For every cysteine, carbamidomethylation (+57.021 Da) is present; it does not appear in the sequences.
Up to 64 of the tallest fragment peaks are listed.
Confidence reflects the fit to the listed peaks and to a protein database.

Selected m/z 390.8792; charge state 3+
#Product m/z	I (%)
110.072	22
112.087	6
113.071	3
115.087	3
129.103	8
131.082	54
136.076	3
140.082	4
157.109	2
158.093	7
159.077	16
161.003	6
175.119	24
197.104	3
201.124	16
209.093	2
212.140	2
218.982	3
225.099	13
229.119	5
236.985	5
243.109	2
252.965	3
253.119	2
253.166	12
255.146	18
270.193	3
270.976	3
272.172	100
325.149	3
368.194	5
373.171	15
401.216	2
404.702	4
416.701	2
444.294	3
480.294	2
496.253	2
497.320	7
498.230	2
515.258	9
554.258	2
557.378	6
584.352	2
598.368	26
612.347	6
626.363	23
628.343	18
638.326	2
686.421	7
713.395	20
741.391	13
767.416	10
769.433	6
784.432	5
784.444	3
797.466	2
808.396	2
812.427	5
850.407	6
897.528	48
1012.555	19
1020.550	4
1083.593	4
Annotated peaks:
175.119  y1 +R
272.172  y2 +P
401.216  y3 +E
515.258  y4 +N
628.343  y5 +L
784.444  y6 +R
897.528  y7 +L
1012.555  y8 +D
1083.593  y9 +A
159.077  b2 +SA
157.109  y1-18
158.093  y1-17
255.146  y2-17
498.230  y4-17
767.416  y6-17
131.082  a2
201.124  int. DL-28
229.119  int. DL
270.193  int. LR
497.320  int. LRLN
112.087  imm(R-17)
Candidate peptides: {"SADLRLNEPR": "very strong"}
PTMs: none | Elemental formula: C48H83N17O17 | Precursor error: +0.4 ppm | Explained intensity: 58% | Backbone bonds with an ion: 9 of 9 | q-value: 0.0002 | Protein match: Electron transfer flavoprotein subunit beta (etfb-1, Q9TXI4) | Species: Caenorhabditis elegans | Termini: one end was not made by the enzyme | Residues whose order the peaks leave open: none

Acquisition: Organism(s): Caenorhabditis elegans. Conditions of this sample: strain: syp-4::ha(ie29); gfp::cosa-1(meIs8); genotype: HA-tagged SYP-4, GFP-tagged COSA-1; material: meiotic nuclei from germline; time: young adult (48 hours after L1); medium: peptone-enriched nematode growth medium with E. coli OP50; treatment: bait: anti-HA antibody (SYP-4::HA); extract: anti-HA immunoprecipitation, in-gel digestion. Digested with chymotrypsin.